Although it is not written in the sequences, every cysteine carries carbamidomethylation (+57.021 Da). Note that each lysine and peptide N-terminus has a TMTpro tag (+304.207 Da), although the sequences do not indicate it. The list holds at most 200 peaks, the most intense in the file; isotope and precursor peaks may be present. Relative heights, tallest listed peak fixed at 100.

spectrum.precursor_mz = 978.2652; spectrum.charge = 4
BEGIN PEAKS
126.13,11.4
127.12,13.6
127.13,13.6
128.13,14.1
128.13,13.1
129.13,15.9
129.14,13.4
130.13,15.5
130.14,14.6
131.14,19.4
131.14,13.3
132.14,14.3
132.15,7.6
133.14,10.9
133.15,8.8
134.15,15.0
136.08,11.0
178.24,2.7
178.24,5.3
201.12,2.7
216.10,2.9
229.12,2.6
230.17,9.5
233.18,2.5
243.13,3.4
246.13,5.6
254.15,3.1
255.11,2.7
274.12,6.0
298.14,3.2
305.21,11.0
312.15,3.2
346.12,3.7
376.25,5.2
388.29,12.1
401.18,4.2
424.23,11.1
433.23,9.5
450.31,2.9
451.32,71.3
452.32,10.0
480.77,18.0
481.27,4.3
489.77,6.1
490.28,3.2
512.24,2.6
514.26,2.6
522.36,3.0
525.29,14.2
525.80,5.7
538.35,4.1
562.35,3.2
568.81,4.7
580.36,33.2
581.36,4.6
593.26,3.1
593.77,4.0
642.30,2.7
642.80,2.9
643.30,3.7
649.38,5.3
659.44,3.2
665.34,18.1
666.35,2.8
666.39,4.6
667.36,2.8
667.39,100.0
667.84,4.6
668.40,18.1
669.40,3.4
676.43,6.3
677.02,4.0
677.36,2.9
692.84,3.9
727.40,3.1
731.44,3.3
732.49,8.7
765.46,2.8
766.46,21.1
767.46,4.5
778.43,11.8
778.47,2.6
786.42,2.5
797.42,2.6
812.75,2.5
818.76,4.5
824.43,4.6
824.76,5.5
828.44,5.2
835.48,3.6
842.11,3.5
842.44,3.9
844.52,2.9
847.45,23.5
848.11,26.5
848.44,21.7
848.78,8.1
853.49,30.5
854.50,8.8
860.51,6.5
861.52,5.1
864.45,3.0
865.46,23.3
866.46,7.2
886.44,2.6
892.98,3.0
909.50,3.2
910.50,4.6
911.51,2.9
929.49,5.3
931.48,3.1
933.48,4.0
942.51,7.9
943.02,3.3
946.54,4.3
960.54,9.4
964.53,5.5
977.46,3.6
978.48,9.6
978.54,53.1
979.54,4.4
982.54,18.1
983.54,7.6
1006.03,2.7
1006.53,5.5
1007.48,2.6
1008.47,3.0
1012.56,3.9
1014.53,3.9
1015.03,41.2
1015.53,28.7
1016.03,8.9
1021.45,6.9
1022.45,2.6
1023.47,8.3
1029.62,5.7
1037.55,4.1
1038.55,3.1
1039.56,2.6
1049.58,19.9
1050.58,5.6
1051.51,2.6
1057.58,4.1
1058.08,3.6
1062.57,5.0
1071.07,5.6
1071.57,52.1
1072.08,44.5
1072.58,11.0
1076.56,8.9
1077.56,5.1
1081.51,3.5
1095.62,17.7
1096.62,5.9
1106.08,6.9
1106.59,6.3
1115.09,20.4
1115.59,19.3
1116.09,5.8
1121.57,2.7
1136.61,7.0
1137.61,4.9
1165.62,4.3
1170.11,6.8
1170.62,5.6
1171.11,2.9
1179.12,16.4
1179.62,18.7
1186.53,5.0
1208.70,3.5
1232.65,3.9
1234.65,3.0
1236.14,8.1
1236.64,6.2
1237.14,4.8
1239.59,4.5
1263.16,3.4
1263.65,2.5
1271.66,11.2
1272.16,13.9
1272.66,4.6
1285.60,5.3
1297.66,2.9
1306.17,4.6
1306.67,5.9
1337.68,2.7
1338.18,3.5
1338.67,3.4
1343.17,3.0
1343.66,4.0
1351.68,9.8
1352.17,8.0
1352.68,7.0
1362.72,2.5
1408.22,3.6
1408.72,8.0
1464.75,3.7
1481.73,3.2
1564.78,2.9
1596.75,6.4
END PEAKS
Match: ASSDLSIASSEEDKLSQNACILESVSEK - secure, 99%
Molecular formula: C146[13C]21H280N36[15N]6O61S
Calculated mass: 3909.0346 Da
Error: -0.8 ppm
Share of listed intensity explained: 68%
Cleavages seen: 22 of 27
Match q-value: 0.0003
Protein's organism: Homo sapiens
Residues the ladder does not order: S2-D4, I7-A8, S10-E12
Ions assigned: 451.32 [y1] | 580.36 [y2] | 667.39 [y3] | 766.46 [y4] | 853.49 [y5] | 982.54 [y6] | 1095.62 [y7] | 1208.70 [y8] | 376.25 [b1] | 665.34 [b4] | 778.43 [b5] | 865.46 [b6] | 1049.58 [b8] | 1136.61 [b9] | 1481.73 [b12] | 1596.75 [b13] | 1015.03 [b14^2] | 1071.57 [b15^2] | 1115.09 [b16^2] | 1179.12 [b17^2] | 1236.14 [b18^2] | 1271.66 [b19^2] | 1351.68 [b20^2] | 1408.22 [b21^2] | 1464.75 [b22^2] | 562.35 [y2-18] | 649.38 [y3-18] | 835.48 [y5-18] | 964.53 [y6-18] | 847.45 [b6-18] | 960.54 [b7-18] | 1006.03 [b14-18^2] | 1062.57 [b15-18^2] | 1106.08 [b16-18^2] | 1170.11 [b17-18^2] | 1343.17 [b20-17^2] | 201.12 [internal LS] | 216.10 [internal SQ] | 229.12 [internal DL] | 243.13 [internal LE] | 246.13 [internal CI-28] | 274.12 [internal CI] | 346.12 [internal NAC] | 401.18 [internal SQNA] | 305.21 [whole tag] | 126.13 [reporter ion] | 127.12 [reporter ion] | 127.13 [reporter ion] | 128.13 [reporter ion] | 128.13 [reporter ion] | 129.13 [reporter ion] | 129.14 [reporter ion] | 130.13 [reporter ion] | 130.14 [reporter ion] | 131.14 [reporter ion] | 131.14 [reporter ion] | 132.14 [reporter ion] | 132.15 [reporter ion] | 133.14 [reporter ion] | 133.15 [reporter ion] | 134.15 [reporter ion] | 452.32 [y1 13C] | 581.36 [y2 13C] | 666.35 [b4 13C] | 668.40 [y3 13C] | 669.40 [y3 13C2] | 767.46 [y4 13C] | 848.44 [b6-18 13C] | 854.50 [y5 13C] | 866.46 [b6 13C] | 983.54 [y6 13C] | 1006.53 [b14-18^2 13C] | 1015.53 [b14^2 13C] | 1016.03 [b14^2 13C2] | 1050.58 [b8 13C] | 1072.08 [b15^2 13C] | 1072.58 [b15^2 13C2] | 1096.62 [y7 13C] | 1106.59 [b16-18^2 13C] | 1115.59 [b16^2 13C] | 1116.09 [b16^2 13C2] | 1137.61 [b9 13C] | 1170.62 [b17-18^2 13C] | 1171.11 [b17-18^2 13C2] | 1179.62 [b17^2 13C] | 1236.64 [b18^2 13C] | 1237.14 [b18^2 13C2] | 1272.16 [b19^2 13C] | 1272.66 [b19^2 13C2] | 1352.17 [b20^2 13C] | 1352.68 [b20^2 13C2] | 1408.72 [b21^2 13C]

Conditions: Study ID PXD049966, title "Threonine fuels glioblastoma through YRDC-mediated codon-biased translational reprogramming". The biological source of the sample is Homo sapiens. Recorded for this sample: strain: GSC456; material: glioblastoma stem cells; health: glioblastoma; fraction: 04. The protease here was trypsin. Spectra were acquired by HCD fragmentation; the instrument was Orbitrap Fusion Lumos.